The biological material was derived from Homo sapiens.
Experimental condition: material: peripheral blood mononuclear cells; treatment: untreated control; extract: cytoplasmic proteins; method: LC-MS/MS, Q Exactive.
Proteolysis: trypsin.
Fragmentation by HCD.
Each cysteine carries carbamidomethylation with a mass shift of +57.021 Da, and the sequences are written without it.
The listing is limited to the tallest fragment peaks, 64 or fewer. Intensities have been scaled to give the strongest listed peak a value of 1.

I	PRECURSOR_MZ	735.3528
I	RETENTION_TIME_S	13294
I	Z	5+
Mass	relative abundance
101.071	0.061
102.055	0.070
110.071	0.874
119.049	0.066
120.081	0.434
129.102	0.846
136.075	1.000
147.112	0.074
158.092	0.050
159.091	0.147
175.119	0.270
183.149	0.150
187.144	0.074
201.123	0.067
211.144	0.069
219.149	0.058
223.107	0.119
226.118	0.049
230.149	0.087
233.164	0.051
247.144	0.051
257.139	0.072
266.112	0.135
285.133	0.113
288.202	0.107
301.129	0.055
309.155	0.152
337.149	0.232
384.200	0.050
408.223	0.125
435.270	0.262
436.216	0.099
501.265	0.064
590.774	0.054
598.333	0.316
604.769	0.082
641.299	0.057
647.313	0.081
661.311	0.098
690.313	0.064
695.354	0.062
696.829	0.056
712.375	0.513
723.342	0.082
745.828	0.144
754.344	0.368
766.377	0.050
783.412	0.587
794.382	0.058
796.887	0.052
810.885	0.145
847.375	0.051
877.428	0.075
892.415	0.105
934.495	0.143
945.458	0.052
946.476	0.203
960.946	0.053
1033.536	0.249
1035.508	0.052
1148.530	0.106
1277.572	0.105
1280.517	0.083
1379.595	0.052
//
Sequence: KVEQCRDEYLADLYHFVTKEDSYANYFIR 0.99
Modifications: only the fixed ones
Molecular formula: C166H242N42O51S
Mass error: -2.1 ppm
Explained intensity: 65%
Neutral mass: 3671.728 Da
Residues whose order the peaks leave open: K1-Y9, F16-K19, D21-S22
Peak identities: imm(Y) (136.075), imm(H) (110.071), y6 (783.412), y5 (712.375), imm(F) (120.081), b12^2 (754.344), y4 (598.333), y1 (175.119), y3 (435.270), y7 (946.476), b13^2 (810.885), b12-NH3^2 (745.828), internal HF (285.133), y2 (288.202), y9 (1148.530), b14^2 (892.415), y10 (1277.572), b10^2 (661.311), internal TK (230.149), b9^2 (604.769), internal HF-CO (257.139), imm(E) (102.055), b2-NH3 (211.144), internal VT (201.123), y5-NH3 (695.354), imm(Q) (101.071), internal FV-CO (219.149), b11^2 (696.829), internal YH (301.129), b15^2 (960.946), y15^2 (945.458), internal FV (247.144), y1-NH3 (158.092), internal HFV (384.200)